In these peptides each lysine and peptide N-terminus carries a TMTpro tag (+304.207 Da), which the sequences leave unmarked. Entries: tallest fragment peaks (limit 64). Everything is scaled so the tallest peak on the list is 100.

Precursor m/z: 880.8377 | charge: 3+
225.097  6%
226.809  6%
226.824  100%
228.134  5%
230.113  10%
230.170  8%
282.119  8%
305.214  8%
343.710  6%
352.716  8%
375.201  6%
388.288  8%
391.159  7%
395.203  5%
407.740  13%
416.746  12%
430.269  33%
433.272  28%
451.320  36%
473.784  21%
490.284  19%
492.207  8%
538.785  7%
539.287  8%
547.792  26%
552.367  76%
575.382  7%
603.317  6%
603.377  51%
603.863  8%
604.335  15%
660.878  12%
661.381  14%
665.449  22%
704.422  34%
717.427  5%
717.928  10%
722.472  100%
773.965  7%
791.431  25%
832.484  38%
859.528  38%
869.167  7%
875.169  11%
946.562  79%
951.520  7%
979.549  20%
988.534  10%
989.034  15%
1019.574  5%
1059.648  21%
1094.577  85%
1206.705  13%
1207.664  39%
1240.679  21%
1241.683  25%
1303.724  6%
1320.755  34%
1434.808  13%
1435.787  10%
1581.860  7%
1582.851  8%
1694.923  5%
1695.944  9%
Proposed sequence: QGLTQFDIINFISHGITK (0.99)
Formula: C109[13C]14H196N26[15N]4O33
Bonds covered: 16 of 17
From protein: ATP-dependent Clp protease subunit (clpA, Q6MNG8)
Species: Bdellovibrio bacteriovorus
Residues whose order the peaks leave open: G2-L3
Peaks accounted for:
* 225.10 = int SH
* 228.13 = int IN
* 230.11 = int TQ
* 282.12 = int SHG
* 305.21 = intact tag
* 375.20 = int INF
* 391.16 = int QFD
* 395.20 = int ISHG
* 430.27 = y5++
* 433.27 = b1
* 451.32 = y1
* 473.78 = y6++
* 492.21 = int TQFD
* 552.37 = y2
* 575.38 = a3
* 603.38 = b3
* 603.86 = y8++
* 660.88 = y9++
* 661.38 = y9++ M+1
* 665.45 = y3
* 704.42 = b4
* 717.43 = y10++
* 722.47 = y4
* 773.97 = y11++
* 832.48 = b5
* 859.53 = y5
* 875.17 = p-NH3+++
* 946.56 = y6
* 979.55 = b6
* 988.53 = b15++
* 989.03 = b15++ M+1
* 1019.57 = y15++
* 1059.65 = y7
* 1094.58 = b7
* 1206.71 = y8
* 1207.66 = b8
* 1303.72 = b9-NH3
* 1320.76 = b9
* 1581.86 = b11
* 1582.85 = b11 M+1
* 1694.92 = b12

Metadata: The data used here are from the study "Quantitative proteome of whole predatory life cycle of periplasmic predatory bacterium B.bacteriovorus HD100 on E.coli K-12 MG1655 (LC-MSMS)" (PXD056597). The sample material stems from Bdellovibrio bacteriovorus HD100. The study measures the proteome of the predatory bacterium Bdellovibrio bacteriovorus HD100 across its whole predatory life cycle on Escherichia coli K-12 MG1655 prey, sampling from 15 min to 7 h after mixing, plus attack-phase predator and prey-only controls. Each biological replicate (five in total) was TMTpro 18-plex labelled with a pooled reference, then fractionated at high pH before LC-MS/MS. Sample conditions: strain: HD100 and K-12 MG1655; material: cell pellet; genotype: wild type; medium: Ca/HEPES buffer. Proteins were cut into peptides with trypsin. Mass spectrometer used: Orbitrap Fusion Lumos.